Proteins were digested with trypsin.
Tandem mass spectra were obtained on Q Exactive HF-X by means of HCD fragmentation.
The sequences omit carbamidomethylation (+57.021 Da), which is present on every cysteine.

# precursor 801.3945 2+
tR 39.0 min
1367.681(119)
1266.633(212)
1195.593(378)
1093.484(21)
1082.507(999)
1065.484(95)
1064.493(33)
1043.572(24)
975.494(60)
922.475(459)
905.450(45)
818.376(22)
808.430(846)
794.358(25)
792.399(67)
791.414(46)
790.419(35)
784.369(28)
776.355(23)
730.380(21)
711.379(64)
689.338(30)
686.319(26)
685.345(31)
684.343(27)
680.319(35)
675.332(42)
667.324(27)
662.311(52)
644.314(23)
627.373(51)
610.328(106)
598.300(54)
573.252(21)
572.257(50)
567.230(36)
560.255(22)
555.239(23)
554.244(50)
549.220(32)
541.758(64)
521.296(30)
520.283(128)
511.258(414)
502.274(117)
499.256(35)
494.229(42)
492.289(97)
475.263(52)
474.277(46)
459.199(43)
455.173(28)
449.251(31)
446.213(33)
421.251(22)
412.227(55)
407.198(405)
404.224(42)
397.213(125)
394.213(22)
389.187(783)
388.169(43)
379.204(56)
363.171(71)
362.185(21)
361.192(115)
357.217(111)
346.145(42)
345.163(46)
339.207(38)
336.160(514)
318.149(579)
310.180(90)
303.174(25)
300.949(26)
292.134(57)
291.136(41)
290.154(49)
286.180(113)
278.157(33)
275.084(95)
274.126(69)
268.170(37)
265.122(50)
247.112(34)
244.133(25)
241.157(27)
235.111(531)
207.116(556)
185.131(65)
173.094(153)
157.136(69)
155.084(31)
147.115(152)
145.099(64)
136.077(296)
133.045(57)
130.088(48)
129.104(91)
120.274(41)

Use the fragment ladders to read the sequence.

Neutral mass 1600.774 Da (precursor m/z 801.3945, 2+).

y series read C-terminus first; origin at water plus a proton (19.018):
y1 147.115: +128.097 = K
y2 310.180: +163.065 = Y
y3 397.213: +87.033 = S
y4 511.258: +114.045 = N
y5 610.328: +99.070 = V
y6 711.379: +101.051 = T
y7 808.430: +97.051 = P
y8 922.475: +114.045 = N
y9 1082.507: +160.032 = C(+57.02)
y10 1195.593: +113.086 = L/I
y11 1266.633: +71.040 = A
y12 1367.681: +101.048 = T
Delta mass, final y ion to intact peptide (MH+): 234.10 = perhaps A + Y, or F + S, or H + P (order unknown)

b-ion ladder, read starting at the N-terminus, from a single proton (1.007):
b2 235.111: +234.104 = perhaps A + Y, or F + S, or H + P (order unknown)
b3 336.160: +101.049 = T
b4 407.198: +71.038 = A
b5 520.283: +113.085 = L/I
b6 680.319: +160.036 = C(+57.02)
b7 794.358: +114.039 = N

From these steps alone: <gap 234.104>TALCNPTVNSYK. Read L as L or I.

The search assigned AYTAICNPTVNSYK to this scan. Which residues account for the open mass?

AY accounts for the 234.104 gap (calc. 234.100).
Peptide mass: 1600.756 Da (calculated).

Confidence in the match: 99%
Marked peaks: 147.12: y1, 310.18: y2, 397.21: y3, 511.26: y4, 610.33: y5, 711.38: y6, 808.43: y7, 922.48: y8, 1082.51: y9, 541.76: y9^2, 1195.59: y10, 598.30: y10^2, 1266.63: y11, 1367.68: y12, 684.34: y12^2, 235.11: b2, 336.16: b3, 407.20: b4, 520.28: b5, 680.32: b6, 794.36: b7, 129.10: y1-18, 130.09: y1-17, 379.20: y3-18, 494.23: y4-17, 790.42: y7-18, 905.45: y8-17, 1064.49: y9-18, 1065.48: y9-17, 675.33: y12-18^2, 318.15: b3-18, 389.19: b4-18, 502.27: b5-18, 662.31: b6-18, 776.36: b7-18, 207.12: a2, 492.29: a5, 145.10: internal TA-28, 155.08: internal TA-18, 157.14: internal AI-28, 173.09: internal TA, 185.13: internal AI, 247.11: internal YT-18, 265.12: internal YT, 268.17: internal TAI-18, 274.13: internal IC, 275.08: internal CN, 286.18: internal TAI, 345.16: internal AIC, 388.17: internal ICN, 412.23: internal NPTV, 446.21: internal TAIC, 499.26: internal PTVNS, 133.05: imm(C(cam)), 136.08: imm(Y)